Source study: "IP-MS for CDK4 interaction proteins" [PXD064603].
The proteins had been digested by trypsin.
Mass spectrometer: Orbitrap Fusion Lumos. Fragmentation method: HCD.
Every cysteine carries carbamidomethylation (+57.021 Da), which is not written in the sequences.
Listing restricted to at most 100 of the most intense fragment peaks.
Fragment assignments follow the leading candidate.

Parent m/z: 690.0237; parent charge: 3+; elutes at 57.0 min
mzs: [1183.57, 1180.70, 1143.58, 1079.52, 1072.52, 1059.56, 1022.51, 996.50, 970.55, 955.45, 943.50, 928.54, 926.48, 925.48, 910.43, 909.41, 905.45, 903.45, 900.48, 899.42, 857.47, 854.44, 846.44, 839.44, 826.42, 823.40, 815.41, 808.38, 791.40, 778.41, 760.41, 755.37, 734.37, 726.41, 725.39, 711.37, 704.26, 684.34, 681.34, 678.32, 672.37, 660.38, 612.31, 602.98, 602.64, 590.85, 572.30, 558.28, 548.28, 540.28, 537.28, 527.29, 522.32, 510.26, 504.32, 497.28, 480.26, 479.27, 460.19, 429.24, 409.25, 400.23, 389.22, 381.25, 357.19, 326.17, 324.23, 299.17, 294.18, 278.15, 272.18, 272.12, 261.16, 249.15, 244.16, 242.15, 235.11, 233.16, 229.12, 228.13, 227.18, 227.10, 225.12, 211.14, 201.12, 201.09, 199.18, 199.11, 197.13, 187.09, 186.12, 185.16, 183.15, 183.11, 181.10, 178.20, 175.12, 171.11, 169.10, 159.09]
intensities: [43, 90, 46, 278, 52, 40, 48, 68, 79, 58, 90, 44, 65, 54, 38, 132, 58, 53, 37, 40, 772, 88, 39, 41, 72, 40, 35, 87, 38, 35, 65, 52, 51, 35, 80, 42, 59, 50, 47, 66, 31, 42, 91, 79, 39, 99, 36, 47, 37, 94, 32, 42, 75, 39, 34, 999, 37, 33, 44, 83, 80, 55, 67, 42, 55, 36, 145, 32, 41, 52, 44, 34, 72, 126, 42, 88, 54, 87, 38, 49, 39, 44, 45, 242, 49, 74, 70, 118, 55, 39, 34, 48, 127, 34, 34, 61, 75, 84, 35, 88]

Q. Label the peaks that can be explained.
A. 159.09 Imm-W, 175.12 y1, 233.16 a2, 249.15 y5^2+, 261.16 b2, 272.12 internal-EAA, 326.17 internal-LDP, 389.22 b3, 400.23 y4, 480.26 y5-17, 497.28 y5, 612.31 y6, 684.34 prec-17^3+, 725.39 y7, 854.44 y8, 925.48 y9, 926.48 b8-17, 943.50 b8, 996.50 y10, 1143.58 b10

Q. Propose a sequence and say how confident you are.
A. FLQPLTGWEAAELDPPGAR (almost certain)

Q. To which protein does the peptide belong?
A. Puratrophin-1 (PLEKHG4, Q58EX7), residues 512 to 530.